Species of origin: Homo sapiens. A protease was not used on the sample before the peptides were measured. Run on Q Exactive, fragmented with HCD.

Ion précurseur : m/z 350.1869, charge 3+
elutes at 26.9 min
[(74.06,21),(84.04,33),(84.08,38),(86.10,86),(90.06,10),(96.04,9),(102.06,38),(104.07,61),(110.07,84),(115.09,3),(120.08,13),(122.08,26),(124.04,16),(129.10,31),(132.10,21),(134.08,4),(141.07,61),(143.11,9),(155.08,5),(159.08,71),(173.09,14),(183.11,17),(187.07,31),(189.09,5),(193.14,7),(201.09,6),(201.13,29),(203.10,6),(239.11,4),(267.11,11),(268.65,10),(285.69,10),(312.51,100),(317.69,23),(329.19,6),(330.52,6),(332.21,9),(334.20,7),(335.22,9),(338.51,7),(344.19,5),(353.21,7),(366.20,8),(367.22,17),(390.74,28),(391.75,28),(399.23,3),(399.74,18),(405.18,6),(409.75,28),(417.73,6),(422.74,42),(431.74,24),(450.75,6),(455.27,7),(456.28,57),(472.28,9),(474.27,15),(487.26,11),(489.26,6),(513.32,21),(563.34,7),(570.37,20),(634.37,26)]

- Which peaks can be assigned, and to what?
  84.04 [immonium E-H2O]; 84.08 [immonium K-NH3]; 86.10 [immonium L/I]; 102.06 [immonium E]; 132.10 [y1]; 159.08 [a2]; 187.07 [b2]; 285.69 [y5-CH4SO 2+]; 317.69 [y5 2+]; 367.22 [y6 2+]; 422.74 [y7-H2O 2+]; 431.74 [y7 2+]; 487.26 [y8-H2O 2+]; 563.34 [y4]; 570.37 [y5-CH4SO]; 634.37 [y5]

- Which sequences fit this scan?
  {"GEEVAM[Oxidation]RKL": "secure"}

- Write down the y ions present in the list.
  y1, y4, y5, y6 and y7.

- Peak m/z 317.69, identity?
  The peak at m/z 317.69 belongs to y5 2+, i.e. the last 5 residues (AMRKL), charge 2+.